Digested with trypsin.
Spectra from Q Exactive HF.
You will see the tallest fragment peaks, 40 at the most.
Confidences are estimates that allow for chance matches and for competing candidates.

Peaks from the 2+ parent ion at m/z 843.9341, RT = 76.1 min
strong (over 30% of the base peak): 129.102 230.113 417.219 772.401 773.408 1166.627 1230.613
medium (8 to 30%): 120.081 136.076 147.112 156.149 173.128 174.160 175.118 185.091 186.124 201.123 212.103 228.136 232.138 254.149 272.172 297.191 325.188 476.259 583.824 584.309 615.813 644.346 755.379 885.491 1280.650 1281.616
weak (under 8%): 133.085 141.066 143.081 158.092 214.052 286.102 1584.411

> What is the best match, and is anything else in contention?
AASLNPTM[+15.9949]IQNIANGR (high)

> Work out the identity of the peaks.
y1 = 175.118, y2 = 232.138, y4 = 417.219, y6 = 644.346, y7 = 772.401, y8 = 885.491, y11 = 1230.613, y11++ = 615.813, b2 = 143.081, b3 = 230.113, y1-NH3 = 158.092, y7-NH3 = 755.379, y11-CH4SO = 1166.627, y11-CH4SO++ = 583.824, y12-CH4SO = 1280.650, b3-H2O = 212.103, b4-H2O = 325.188

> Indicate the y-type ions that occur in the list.
y1, y2, y4, y6, y7, y8 and y11.

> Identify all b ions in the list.
b2 and b3.

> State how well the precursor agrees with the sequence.
Computed m/z 843.9332, giving +1.0 ppm error.

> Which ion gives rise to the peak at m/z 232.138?
That peak, m/z 232.138, is y2: the last 2 residues (GR), charge 1+.